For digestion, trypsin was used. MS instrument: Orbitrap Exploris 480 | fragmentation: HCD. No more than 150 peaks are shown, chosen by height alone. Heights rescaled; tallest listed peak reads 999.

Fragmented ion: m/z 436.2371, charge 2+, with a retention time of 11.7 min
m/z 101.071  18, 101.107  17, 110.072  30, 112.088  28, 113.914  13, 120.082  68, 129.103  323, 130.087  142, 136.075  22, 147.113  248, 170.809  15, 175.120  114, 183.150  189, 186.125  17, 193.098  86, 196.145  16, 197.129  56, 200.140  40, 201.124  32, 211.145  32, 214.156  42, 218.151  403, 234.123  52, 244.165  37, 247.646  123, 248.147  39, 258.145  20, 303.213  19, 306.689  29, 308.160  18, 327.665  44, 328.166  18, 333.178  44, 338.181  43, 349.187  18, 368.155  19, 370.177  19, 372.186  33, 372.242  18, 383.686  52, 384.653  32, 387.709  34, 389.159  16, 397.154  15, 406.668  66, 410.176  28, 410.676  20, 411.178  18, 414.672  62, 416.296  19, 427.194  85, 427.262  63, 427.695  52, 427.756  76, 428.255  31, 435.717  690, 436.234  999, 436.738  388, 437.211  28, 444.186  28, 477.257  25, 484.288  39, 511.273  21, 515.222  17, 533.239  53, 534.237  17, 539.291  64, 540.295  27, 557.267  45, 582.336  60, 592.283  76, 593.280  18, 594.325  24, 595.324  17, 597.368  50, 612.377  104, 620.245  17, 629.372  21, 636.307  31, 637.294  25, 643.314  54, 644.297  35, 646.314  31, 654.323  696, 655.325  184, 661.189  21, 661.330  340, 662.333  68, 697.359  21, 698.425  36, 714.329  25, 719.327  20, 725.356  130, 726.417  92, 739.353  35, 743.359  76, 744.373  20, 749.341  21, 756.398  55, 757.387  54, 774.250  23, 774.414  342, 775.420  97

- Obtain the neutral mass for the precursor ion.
  It is 870.460 Da, since (m/z − 1.00728) × 2 gives that value.

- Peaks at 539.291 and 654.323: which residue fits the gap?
  The step is 115.032; aspartate (D) has residue mass 115.027 and matches it.

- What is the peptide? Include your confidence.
  PLGRDDAK (0.98)

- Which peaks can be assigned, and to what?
  147.113 (y_1), 218.151 (y_2), 333.178 (y_3), 661.330 (y_6), 774.414 (y_7), 387.709 (y_7^2), 211.145 (b_2), 539.291 (b_5), 654.323 (b_6), 327.665 (b_6^2), 725.356 (b_7), 129.103 (y_1-H2O), 130.087 (y_1-NH3), 200.140 (y_2-H2O), 201.124 (y_2-NH3), 643.314 (y_6-H2O), 644.297 (y_6-NH3), 756.398 (y_7-H2O), 757.387 (y_7-NH3), 636.307 (b_6-H2O), 637.294 (b_6-NH3), 183.150 (a_2), 436.234 (p^2), 444.186 (GRDD internal), 101.107 (imm(K)), 112.088 (imm(R-NH3)), 328.166 (b_6^2 iso1), 436.738 (p^2 iso1), 540.295 (b_5 iso1), 655.325 (b_6 iso1), 662.333 (y_6 iso1), 775.420 (y_7 iso1)

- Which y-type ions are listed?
  y1, y2, y3, y6 and y7.